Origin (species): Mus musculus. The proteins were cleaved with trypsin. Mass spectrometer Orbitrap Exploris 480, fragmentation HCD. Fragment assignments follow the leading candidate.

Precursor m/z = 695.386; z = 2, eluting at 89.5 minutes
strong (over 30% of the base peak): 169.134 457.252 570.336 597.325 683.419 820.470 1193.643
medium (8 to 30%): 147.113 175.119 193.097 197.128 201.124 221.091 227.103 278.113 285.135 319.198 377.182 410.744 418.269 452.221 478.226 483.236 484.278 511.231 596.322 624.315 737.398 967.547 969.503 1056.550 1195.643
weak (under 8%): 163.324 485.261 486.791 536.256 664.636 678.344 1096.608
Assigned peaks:
| m/z | ion |
|---|---|
| 175.119 | y1 +R |
| 457.252 | y4 +PGQ |
| 570.336 | y5 +L |
| 683.419 | y6 +L |
| 410.744 | y7²⁺ +H |
| 967.547 | y8 +F |
| 484.278 | y8²⁺ |
| 1193.643 | y10 +PE |
| 597.325 | y10²⁺ |
| 197.128 | b2 +PV |
| 169.134 | a2 |
| 227.103 | PE internal |
| 285.135 | FH internal |
| 511.231 | PEFH internal |
| 624.315 | PEFHL internal |
| 737.398 | PEFHLL internal |
Best candidate: PVPEFHLLPGQR, probability 0.99
PTMs: none | Molecular formula: C65H100N18O16 | Calculated mass: 1388.7565 Da | Explained intensity: 67% | Backbone bonds with an ion: 7 of 11 | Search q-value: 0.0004 | Source protein: Tyrosine-protein kinase Lyn (Lyn, P25911) | Cleavage: one end was not made by the enzyme | Order not fixed by the main ion series: P1-V2, P3-E4, P9-Q11